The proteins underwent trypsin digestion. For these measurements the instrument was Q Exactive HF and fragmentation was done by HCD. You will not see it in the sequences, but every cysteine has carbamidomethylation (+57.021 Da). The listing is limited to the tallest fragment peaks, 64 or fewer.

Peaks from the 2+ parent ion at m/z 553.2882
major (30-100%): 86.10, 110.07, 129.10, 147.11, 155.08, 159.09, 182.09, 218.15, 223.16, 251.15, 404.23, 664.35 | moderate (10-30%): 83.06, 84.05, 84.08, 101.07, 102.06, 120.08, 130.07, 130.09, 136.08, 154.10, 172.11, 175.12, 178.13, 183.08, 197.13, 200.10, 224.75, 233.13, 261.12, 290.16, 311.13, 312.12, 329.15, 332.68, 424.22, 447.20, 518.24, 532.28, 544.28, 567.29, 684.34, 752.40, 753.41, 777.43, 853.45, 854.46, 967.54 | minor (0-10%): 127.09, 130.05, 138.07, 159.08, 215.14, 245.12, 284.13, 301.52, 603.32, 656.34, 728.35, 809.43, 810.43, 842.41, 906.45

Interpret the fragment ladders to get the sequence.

Neutral mass 1104.562 Da (precursor m/z 553.2882, 2+).

y series | from C-terminus | start H2O + H+ (19.018):
y1 147.11: +128.09 = K
y2 218.15: +71.04 = A
y3 404.23: +186.08 = W
y4 567.29: +163.06 = Y
y5 664.35: +97.06 = P
y6 777.43: +113.08 = L/I
Last y ion to whole peptide (MH+): 328.14 = a stretch that the mass alone does not identify

b series read N-terminus first; origin at a proton (1.007):
b2 200.10: +199.09 = a gap consistent with A + Q
b3 329.15: +129.05 = E

That gives [199.09 Da]ELPYWAK; these steps do not settle the rest. Any L could be I.

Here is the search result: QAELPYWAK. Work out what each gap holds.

199.09: QA, 199.096 by calculation
Total: 1104.560 Da calculated, 1104.562 Da from the precursor.

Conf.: near certain
Interpreted peaks:
- 84.05: Imm-E-H2O
- 84.08: Imm-K-NH3
- 86.10: Imm-L/I
- 101.07: a1
- 102.06: Imm-E
- 129.10: y1-H2O
- 130.09: y1-NH3
- 136.08: Imm-Y
- 147.11: y1
- 159.09: Imm-W
- 172.11: a2
- 182.09: b2-H2O
- 183.08: b2-NH3
- 200.10: b2
- 218.15: y2
- 233.13: internal PY-CO
- 261.12: internal PY
- 311.13: b3-H2O
- 312.12: b3-NH3
- 329.15: b3
- 332.68: y5^2
- 404.23: y3
- 424.22: b4-H2O
- 447.20: internal PYW
- 518.24: internal PYWA
- 544.28: precursor-H2O^2
- 567.29: y4
- 664.35: y5
- 684.34: b6-H2O
- 777.43: y6